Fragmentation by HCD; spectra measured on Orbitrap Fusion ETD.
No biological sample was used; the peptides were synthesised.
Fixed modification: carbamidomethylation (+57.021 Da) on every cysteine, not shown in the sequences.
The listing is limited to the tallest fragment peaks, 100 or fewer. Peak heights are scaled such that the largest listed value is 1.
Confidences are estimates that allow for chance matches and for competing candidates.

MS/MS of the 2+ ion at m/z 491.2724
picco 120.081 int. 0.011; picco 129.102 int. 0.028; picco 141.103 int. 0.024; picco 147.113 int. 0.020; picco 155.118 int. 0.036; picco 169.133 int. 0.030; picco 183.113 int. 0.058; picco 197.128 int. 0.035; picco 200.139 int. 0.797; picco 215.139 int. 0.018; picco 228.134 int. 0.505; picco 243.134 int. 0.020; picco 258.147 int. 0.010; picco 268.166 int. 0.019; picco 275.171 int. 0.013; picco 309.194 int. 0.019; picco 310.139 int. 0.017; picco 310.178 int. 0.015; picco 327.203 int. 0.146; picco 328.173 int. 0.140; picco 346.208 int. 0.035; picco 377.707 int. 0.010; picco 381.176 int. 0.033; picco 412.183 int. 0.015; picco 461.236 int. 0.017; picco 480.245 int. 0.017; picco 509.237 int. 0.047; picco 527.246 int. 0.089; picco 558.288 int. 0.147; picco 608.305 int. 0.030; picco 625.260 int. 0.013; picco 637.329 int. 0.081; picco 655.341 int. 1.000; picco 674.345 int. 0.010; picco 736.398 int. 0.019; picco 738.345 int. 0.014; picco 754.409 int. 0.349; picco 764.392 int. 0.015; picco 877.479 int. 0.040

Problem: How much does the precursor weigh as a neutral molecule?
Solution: 980.530 Da, from (m/z − 1.00728) × 2.

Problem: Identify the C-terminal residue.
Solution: The residue is lysine (K).

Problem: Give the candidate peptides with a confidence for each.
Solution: NIVPPDAQK, 0.99

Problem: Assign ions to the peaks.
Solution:
y1-H2O	129.102
y1	147.113
int VP-CO	169.133
int VP	197.128
a2	200.139
b2	228.134
y2-NH3	258.147
y2	275.171
b3-H2O	309.194
int PPD	310.139
b3-NH3	310.178
b3	327.203
y6(2+)	328.173
y3	346.208
y7(2+)	377.707
int PPDA	381.176
int PDAQ	412.183
y4	461.236
int PPDAQ	509.237
y5	558.288
y6-H2O	637.329
y6	655.341
y7-H2O	736.398
y7	754.409

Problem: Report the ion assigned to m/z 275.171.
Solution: m/z 275.171 is labelled y2, which refers to the last 2 residues (QK), charge 1+.

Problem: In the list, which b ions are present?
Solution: b2 and b3.

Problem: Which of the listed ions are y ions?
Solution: y1, y2, y3, y4, y5, y6 and y7.

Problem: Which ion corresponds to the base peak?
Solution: The peak at m/z 655.341 is assigned to y6, which represents the last 6 residues (PPDAQK), charge 1+.